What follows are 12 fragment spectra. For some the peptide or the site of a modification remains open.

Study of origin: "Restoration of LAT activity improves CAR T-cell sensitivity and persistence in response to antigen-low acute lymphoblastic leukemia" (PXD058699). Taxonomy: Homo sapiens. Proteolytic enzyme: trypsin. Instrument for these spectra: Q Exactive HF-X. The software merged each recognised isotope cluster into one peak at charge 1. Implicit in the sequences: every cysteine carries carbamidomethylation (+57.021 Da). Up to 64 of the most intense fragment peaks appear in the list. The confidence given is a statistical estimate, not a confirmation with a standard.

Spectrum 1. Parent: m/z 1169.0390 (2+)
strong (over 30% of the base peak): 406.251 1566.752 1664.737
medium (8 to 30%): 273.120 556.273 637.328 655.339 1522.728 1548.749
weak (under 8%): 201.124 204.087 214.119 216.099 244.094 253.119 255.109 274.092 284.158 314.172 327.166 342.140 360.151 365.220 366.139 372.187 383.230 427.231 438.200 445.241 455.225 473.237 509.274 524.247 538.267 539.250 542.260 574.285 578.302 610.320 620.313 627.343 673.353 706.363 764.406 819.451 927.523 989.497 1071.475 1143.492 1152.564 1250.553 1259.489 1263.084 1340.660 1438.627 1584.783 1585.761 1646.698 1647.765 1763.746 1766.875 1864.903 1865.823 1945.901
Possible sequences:
- SGQSLTVPESTYTS(ph)IQGDPQR(+6)	75%
- SGQSLTVPESTYT(ph)SIQGDPQR(+6)	25%
The site of the modification is ambiguous.
Protein match: Phosphoprotein associated with glycosphingolipid-enriched microdomains 1 (PAG1, Q9NWQ8)
Neutral mass: 2336.063 Da
Peaks accounted for, assuming the first: y3 = 406.251, y5 = 578.302, y6 = 706.363, y7 = 819.451, y10 = 1250.553, y12 = 1438.627, y14 = 1664.737, b3 = 273.120, b4 = 360.151, b5 = 473.237, b6 = 574.285, b7 = 673.353, y10-98 = 1152.564, y12-98 = 1340.660, y14-98 = 1566.752, y16-98 = 1766.875, b3-18 = 255.109, b4-18 = 342.140, b5-18 = 455.225, b6-18 = 556.273, b7-18 = 655.339, a5 = 445.241, int. SL = 201.124, int. QS = 216.099

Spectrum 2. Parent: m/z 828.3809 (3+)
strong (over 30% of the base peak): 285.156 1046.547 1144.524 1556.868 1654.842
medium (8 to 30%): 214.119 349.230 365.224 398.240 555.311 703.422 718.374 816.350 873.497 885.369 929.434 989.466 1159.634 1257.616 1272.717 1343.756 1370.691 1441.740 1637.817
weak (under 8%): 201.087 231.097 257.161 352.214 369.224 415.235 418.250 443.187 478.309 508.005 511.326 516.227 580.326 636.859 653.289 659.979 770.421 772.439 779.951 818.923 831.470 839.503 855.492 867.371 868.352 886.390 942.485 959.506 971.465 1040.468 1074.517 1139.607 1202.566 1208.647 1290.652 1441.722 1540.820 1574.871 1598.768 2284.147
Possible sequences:
- AEGGQGEQQPLSGSWTS(ph)PQLPSR(+6)	80%
- AEGGQGEQQPLSGSWT(ph)SPQLPSR(+6)	10%
The site of the modification is ambiguous.
Protein match: 1-phosphatidylinositol 3-phosphate 5-kinase (PIKFYVE, Q9Y2I7)
Neutral mass: 2482.121 Da
Peaks accounted for, assuming the first: y3 = 365.224, y4 = 478.309, y6 = 703.422, y6^2 = 352.214, y8 = 971.465, y14 = 1598.768, b2 = 201.087, b5 = 443.187, b9 = 885.369, y7-98 = 772.439, y8-98 = 873.497, y12-98 = 1290.652, b9-17 = 868.352

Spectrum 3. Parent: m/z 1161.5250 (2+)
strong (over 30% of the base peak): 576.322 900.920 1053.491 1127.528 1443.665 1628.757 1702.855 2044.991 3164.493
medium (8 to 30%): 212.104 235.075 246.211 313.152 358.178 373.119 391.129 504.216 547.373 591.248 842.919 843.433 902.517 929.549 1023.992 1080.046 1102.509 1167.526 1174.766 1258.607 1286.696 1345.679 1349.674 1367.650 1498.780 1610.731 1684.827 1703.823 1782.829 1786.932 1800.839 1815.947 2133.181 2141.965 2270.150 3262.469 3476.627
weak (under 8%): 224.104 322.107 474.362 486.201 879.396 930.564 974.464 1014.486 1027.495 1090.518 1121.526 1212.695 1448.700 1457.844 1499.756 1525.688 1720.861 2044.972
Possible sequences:
- SM(ox)SSIPPYPASSLASSS(ph)PPGSGR(+6)	35%
- SM(ox)SSIPPYPASSLAS(ph)SSPPGSGR(+6)	30%
- SM(ox)SSIPPYPASSLASS(ph)SPPGSGR(+6)	10%
- SM(ox)SSIPPYPASS(ph)LASSSPPGSGR(+6)	10%
The site of the modification is ambiguous.
Protein match: Liprin-alpha-1 (PPFIA1, Q13136)
Neutral mass: 2321.035 Da
Peaks accounted for, assuming the first: y6 = 576.322, y15 = 1443.665, y18 = 1800.839, y18^2 = 900.920, b2 = 235.075, b3 = 322.107, b8 = 879.396, y15-98 = 1345.679, y18-98 = 1702.855, y18-18 = 1782.829, y19-98 = 1815.947, b4-18 = 391.129, b5-18 = 504.216, int. PPY = 358.178

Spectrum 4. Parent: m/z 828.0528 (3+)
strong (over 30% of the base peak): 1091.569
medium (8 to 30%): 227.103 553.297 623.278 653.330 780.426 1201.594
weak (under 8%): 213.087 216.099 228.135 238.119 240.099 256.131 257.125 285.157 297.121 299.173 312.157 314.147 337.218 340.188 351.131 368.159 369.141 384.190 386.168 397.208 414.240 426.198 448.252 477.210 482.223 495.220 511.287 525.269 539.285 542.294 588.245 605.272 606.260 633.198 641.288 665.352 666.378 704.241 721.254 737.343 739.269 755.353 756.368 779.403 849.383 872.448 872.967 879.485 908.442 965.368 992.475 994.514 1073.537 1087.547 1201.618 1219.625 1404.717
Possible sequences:
- QSST(ph)PSAPELGQQPDVNISEWK(+4)	55%
- QSS(ph)TPSAPELGQQPDVNISEWK(+4)	30%
- QSSTPS(ph)APELGQQPDVNISEWK(+4)	10%
The site of the modification is ambiguous.
Protein match: Phosphorylase b kinase regulatory subunit beta (PHKB, Q93100)
Neutral mass: 2481.137 Da
Peaks accounted for, assuming the first: y2 = 337.218, y4 = 553.297, y5 = 666.378, y6 = 780.426, y7 = 879.485, y8 = 994.514, y9 = 1091.569, y10 = 1219.625, y12 = 1404.717, y15^2 = 872.448, b2 = 216.099, b7 = 739.269, b9 = 965.368, y3-18 = 448.252, y10-18 = 1201.618, y11-18^2 = 665.352, b4-98 = 386.168, b7-98 = 641.288, b7-18 = 721.254, int. PD = 213.087, int. PE = 227.103, int. NI = 228.135, int. PSA-18 = 238.119, int. PSA = 256.131, int. QQ = 257.125, int. LGQ = 299.173, int. PDV = 312.157, int. GQQ = 314.147, int. PEL = 340.188, int. PELG = 397.208, int. PDVN = 426.198, int. PSAPE = 482.223, int. PELGQ = 525.269, int. PDVNI = 539.285, int. PELGQQ = 653.330

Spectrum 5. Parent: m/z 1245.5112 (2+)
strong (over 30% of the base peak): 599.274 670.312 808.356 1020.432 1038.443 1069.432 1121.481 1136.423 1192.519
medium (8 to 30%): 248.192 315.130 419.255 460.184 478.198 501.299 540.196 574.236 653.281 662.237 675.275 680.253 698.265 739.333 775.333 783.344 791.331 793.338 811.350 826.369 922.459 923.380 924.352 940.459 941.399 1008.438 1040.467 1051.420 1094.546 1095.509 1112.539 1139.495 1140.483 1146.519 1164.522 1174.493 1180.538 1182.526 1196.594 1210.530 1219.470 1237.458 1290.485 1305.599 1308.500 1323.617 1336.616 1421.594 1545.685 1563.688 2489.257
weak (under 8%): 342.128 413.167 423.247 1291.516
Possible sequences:
- SASSYSDIEEIATPDSS(ph)APSS(ph)PK(+4)	75%
- SASSYSDIEEIATPDSS(ph)APS(ph)SPK(+4)	15%
- SASSYSDIEEIATPDS(ph)SAPSS(ph)PK(+4)	5%
The site of the modification is ambiguous.
Protein match: Neuron navigator 1 (NAV1, Q8NEY1)
Neutral mass: 2489.008 Da
Peaks accounted for, assuming the first: y2 = 248.192, y5 = 599.274, y6 = 670.312, y8 = 924.352, y10 = 1136.423, y11 = 1237.458, y12 = 1308.500, y13 = 1421.594, b7 = 698.265, b8 = 811.350, b10 = 1069.432, b11 = 1182.526, y5-98 = 501.299, y6-17 = 653.281, y7-98 = 739.333, y8-98 = 826.369, y9-98 = 941.399, y10-98 = 1038.443, y11-98 = 1139.495, y11-18 = 1219.470, y12-98 = 1210.530, y12-18 = 1290.485, y13-98 = 1323.617, b4-18 = 315.130, b5-18 = 478.198, b7-18 = 680.253, b8-18 = 793.338, b10-18 = 1051.420, b11-18 = 1164.522

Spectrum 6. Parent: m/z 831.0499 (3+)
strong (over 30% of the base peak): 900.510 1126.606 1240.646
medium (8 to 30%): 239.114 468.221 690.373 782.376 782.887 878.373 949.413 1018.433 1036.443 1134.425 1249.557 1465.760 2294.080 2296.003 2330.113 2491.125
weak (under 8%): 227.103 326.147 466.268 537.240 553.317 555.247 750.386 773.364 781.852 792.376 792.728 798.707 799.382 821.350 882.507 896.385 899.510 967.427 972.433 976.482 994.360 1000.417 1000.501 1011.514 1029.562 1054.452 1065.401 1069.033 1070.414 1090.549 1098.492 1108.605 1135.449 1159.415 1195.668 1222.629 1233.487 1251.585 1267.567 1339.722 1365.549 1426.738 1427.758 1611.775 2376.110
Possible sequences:
- THSAASS(ph)SQGASVNPEPLHSSLDK(+4)	45%
- THSAASSS(ph)QGASVNPEPLHSSLDK(+4)	45%
- THSAAS(ph)SSQGASVNPEPLHSSLDK(+4)	10%
The site of the modification is ambiguous.
Protein match: Hamartin (TSC1, Q92574)
Neutral mass: 2490.128 Da
Peaks accounted for, assuming the first: y5 = 553.317, y6 = 690.373, y8 = 900.510, y9 = 1029.562, y10 = 1126.606, y11 = 1240.646, y12 = 1339.722, y13 = 1426.738, b2 = 239.114, b3 = 326.147, b5 = 468.221, b6 = 555.247, b10 = 994.360, b11 = 1065.401, b14 = 1365.549, y8-18 = 882.507, y10-18 = 1108.605, y11-18 = 1222.629, b6-18 = 537.240, b10-98 = 896.385, b11-98 = 967.427, b12-98 = 1054.452, b12-18 = 1134.425, b13-18 = 1233.487, b14-98 = 1267.567, int. PE = 227.103

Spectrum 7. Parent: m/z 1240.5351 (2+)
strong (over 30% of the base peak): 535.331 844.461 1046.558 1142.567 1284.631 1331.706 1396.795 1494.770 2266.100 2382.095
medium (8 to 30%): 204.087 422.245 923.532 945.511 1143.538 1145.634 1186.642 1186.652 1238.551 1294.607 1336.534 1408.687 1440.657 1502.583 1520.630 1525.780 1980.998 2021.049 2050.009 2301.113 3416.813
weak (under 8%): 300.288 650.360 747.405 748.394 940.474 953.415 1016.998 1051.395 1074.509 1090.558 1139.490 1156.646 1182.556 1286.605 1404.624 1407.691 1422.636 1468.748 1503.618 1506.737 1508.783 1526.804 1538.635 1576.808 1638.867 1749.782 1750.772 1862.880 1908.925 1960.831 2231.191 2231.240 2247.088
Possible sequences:
- S(ph)FSTGS(ph)DLGHWVTTPPDIPGSR(+6)	90%
Modified residues: phosphorylation on S1, phosphorylation on S6 and a heavy SILAC label on R22
Error: +0.1 ppm
Protein match: Mitochondrial outer membrane protein SLC25A46 (SLC25A46, Q96AG3)
Neutral mass: 2479.056 Da
Peaks accounted for: y4 = 422.245, y5 = 535.331, y6 = 650.360, y7 = 747.405, y8 = 844.461, y9 = 945.511, y10 = 1046.558, y11 = 1145.634, y12 = 1331.706, y13 = 1468.748, y14 = 1525.780, y15 = 1638.867, y14-17 = 1508.783, y18-98^2 = 940.474, y19-98 = 1980.998, y20-18^2 = 1074.509, b10-98 = 1051.395, b12-98 = 1336.534, b14-98 = 1538.635, b18-98 = 1960.831

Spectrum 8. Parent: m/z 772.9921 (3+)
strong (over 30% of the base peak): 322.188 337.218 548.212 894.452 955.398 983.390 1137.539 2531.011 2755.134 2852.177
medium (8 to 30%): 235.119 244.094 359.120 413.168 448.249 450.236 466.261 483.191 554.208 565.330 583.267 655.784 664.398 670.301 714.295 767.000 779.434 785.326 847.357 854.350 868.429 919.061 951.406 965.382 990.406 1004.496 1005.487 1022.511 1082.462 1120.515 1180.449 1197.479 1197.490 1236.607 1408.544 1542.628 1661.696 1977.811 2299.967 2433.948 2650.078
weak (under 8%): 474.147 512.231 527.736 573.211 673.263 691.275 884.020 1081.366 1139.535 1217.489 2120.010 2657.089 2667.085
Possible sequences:
- LM(ox)HNASDS(ph)EVDQDDVVEWK(+4)	98%
Modified residues: oxidation on M2, phosphorylation on S8 and a SILAC label on K19
Error: -0.5 ppm
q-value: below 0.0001
Protein match: Activity-dependent neuroprotector homeobox protein (ADNP, Q9H2P0)
Neutral mass: 2315.954 Da
Peaks accounted for: y2 = 337.218, y3 = 466.261, y4 = 565.330, y5 = 664.398, y7 = 894.452, y8 = 1022.511, y9 = 1137.539, y10 = 1236.607, b4 = 512.231, b5 = 583.267, b6 = 670.301, b7 = 785.326, b9 = 1081.366, y3-18 = 448.249, y8-18 = 1004.496, y8-17 = 1005.487, y9-17 = 1120.515, b8-98 = 854.350, b9-98 = 983.390, b10-98 = 1082.462, b11-98 = 1197.479, int. DQ = 244.094, int. DQD = 359.120, int. DQDD = 474.147

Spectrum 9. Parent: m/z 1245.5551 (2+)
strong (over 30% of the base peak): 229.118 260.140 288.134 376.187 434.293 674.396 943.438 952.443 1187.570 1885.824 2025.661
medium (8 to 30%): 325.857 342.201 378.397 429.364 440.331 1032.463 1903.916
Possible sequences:
- LDFLPEMMVDHCSLNSS(ph)PVSK(+4)	45%
- LDFLPEMMVDHCS(ph)LNSSPVSK(+4)	5%
- LDFLPEMMVDHCSLNS(ph)SPVSK(+4)	5%
The site of the modification is ambiguous.
Neutral mass: 2489.096 Da
Peaks accounted for, assuming the first: y4 = 434.293, b2 = 229.118, b3 = 376.187, y17-98^2 = 952.443

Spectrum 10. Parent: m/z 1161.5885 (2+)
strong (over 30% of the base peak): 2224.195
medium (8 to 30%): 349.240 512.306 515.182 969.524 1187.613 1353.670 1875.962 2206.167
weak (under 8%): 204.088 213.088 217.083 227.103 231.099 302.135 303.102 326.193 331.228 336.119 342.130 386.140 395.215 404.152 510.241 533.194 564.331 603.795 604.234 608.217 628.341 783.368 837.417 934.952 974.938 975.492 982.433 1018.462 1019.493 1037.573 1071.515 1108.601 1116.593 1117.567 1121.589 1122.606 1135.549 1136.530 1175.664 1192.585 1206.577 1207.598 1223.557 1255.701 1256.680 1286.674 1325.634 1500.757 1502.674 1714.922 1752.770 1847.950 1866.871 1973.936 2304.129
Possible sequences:
- R(+6)YS(ph)DLTTLVAFPSSSVYPTK(+4)	85%
Modified residues: a heavy SILAC label on R1, phosphorylation on S3 and a SILAC label on K20
Error: +1.5 ppm
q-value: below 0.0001
Protein match: DNA replication licensing factor MCM3 (MCM3, P25205)
Neutral mass: 2321.162 Da
Peaks accounted for: y3 = 349.240, y4 = 512.306, y9 = 969.524, y10 = 1116.593, y11 = 1187.613, y12 = 1286.674, y16 = 1714.922, b2 = 326.193, b4 = 608.217, b9 = 1135.549, b10 = 1206.577, b10^2 = 603.795, b11 = 1353.670, b17 = 1973.936, y3-18 = 331.228, y19-18^2 = 1071.515, b3-98 = 395.215, b4-98 = 510.241, b8-18 = 1018.462, b9-98 = 1037.573, b10-98 = 1108.601, b11-98 = 1255.701, b11-98^2 = 628.341, b17-98 = 1875.962

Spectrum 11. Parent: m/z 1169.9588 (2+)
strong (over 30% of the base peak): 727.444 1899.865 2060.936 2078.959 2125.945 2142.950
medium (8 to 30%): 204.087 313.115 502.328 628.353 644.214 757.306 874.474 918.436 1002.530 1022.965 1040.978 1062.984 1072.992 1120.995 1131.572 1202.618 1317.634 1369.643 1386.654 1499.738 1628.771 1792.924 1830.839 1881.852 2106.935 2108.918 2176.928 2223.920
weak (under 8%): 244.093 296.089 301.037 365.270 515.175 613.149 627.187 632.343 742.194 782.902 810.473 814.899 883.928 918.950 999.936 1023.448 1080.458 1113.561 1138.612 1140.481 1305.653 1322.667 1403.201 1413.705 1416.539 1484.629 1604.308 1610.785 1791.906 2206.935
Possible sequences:
- NES(ph)SDEIS(ph)DAEQM(ox)PQHTLK(+4)	90%
- NESS(ph)DEIS(ph)DAEQM(ox)PQHTLK(+4)	10%
The site of the modification is ambiguous.
Modified residues: phosphorylation on S3, phosphorylation on S8, oxidation on M13 and a SILAC label on K19
Error: +0.8 ppm
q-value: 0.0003
Protein match: Chromodomain-helicase-DNA-binding protein 9 (CHD9, Q3L8U1)
Neutral mass: 2337.903 Da
Peaks accounted for, assuming the first: y3 = 365.270, y4 = 502.328, y6 = 727.444, y7 = 874.474, y8 = 1002.530, y9 = 1131.572, y10 = 1202.618, y11 = 1317.634, y12 = 1484.629, b2 = 244.093, b5 = 613.149, b6 = 742.194, y7-64 = 810.473, y9-18 = 1113.561, y10-64 = 1138.612, y12-98 = 1386.654, y13-98 = 1499.738, y14-98 = 1628.771, y14-98^2 = 814.899, y16-98 = 1830.839, b3-98 = 313.115, b5-98 = 515.175, b6-98 = 644.214, b7-98 = 757.306

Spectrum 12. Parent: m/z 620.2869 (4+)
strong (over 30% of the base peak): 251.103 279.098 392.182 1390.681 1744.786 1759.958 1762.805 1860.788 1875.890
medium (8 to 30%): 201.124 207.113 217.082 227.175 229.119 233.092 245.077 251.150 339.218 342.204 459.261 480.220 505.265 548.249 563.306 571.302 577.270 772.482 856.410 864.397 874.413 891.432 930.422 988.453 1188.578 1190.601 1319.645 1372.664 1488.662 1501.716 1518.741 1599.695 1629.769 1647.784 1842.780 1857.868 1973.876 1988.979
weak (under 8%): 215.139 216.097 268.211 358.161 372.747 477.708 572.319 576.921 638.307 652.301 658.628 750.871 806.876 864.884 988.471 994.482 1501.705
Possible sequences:
- YDLILDEQAEDSK(+4)SS(ph)HSHTSK(+4)	45%
- YDLILDEQAEDSK(+4)S(ph)SHSHTSK(+4)	45%
The site of the modification is ambiguous.
Protein match: Peptidyl-prolyl cis-trans isomerase-like 4 (PPIL4, Q8WUA2)
Neutral mass: 2477.118 Da
Peaks accounted for, assuming the first: y3 = 339.218, y5 = 563.306, y8^2 = 477.708, y13 = 1488.662, y16 = 1860.788, y17 = 1973.876, y17^3 = 658.628, b2 = 279.098, b3 = 392.182, b4 = 505.265, y11-98 = 1190.601, y12-98 = 1319.645, y13-98 = 1390.681, y14-98 = 1518.741, y14-17 = 1599.695, y15-98 = 1647.784, y16-98 = 1762.805, y16-18 = 1842.780, y17-98 = 1875.890, y18-98 = 1988.979, a2 = 251.103, int. DL-28 = 201.124, int. DE-28 = 217.082, int. LI = 227.175, int. DL = 229.119, int. DE = 245.077, int. DLI = 342.204, int. LDE = 358.161